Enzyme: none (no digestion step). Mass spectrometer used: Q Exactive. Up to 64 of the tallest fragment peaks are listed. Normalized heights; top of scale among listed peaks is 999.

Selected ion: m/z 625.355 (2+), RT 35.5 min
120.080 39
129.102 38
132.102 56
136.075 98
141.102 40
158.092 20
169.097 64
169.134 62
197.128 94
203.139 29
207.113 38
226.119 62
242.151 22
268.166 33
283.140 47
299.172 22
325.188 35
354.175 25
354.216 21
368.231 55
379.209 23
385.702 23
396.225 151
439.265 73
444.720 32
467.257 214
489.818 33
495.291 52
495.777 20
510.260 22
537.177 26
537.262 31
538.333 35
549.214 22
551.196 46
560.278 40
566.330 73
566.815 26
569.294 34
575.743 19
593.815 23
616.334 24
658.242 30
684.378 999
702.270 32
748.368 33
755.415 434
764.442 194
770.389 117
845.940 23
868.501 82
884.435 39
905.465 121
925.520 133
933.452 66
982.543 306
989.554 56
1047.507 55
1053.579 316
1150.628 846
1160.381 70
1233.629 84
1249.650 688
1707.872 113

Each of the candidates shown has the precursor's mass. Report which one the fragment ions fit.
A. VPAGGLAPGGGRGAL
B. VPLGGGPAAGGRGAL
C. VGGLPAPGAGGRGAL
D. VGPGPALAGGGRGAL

VPAGGLAPGGGRGAL (A). The counts of b and y ions that match are 15 for A, 6 for B, 6 for C and 4 for D.

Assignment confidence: secure, 99%
Annotation: 132.102 y1 | 203.139 y2 | 684.378 y8 | 755.415 y9 | 868.501 y10 | 925.520 y11 | 982.543 y12 | 1053.579 y13 | 1150.628 y14 | 197.128 b2 | 268.166 b3 | 325.188 b4 | 495.291 b6 | 566.330 b7 | 495.777 b12²⁺ | 242.151 y3-H2O | 169.134 a2 | 538.333 a7 | 141.102 int. PA-CO | 169.097 int. PA | 226.119 int. PAG | 283.140 int. PAGG | 299.172 int. AGGL | 396.225 int. PAGGL